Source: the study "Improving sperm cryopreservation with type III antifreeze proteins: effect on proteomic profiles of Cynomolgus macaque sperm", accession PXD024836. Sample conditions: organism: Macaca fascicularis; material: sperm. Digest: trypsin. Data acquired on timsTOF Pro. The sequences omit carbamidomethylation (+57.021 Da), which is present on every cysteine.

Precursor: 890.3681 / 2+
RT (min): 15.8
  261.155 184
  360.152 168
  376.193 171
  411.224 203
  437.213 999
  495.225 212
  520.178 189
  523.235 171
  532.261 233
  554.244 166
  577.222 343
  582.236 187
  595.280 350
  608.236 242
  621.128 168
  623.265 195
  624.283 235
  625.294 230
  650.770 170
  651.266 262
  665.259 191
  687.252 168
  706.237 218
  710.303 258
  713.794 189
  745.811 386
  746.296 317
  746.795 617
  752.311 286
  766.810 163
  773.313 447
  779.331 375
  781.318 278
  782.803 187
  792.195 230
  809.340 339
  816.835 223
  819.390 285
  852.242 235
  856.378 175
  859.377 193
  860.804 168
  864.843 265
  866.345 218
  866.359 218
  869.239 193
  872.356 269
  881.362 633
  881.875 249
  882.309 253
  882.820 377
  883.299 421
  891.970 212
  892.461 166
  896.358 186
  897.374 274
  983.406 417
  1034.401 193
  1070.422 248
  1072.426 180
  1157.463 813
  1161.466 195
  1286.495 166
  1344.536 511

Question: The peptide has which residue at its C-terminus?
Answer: Lysine (K).

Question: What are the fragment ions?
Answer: 437.213 = b4 | 1157.463 = y11 | 881.362 = precursor-H2O++ | 983.406 = y9 | 745.811 = y14++ | 779.331 = b8-H2O | 595.280 = a6 | 809.340 = y7 | 752.311 = y6 | 781.318 = y15++ | 651.266 = y5 | 710.303 = b7 | 881.875 = precursor-NH3++ | 1070.422 = y10 | 816.835 = y16++ | 866.359 = b9-H2O | 623.265 = b6 | 896.358 = y8 | 261.155 = y2 | 1286.495 = y12

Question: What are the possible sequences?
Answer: FAAFGESSSSGTEM(ox)NNK
Certainty: 99%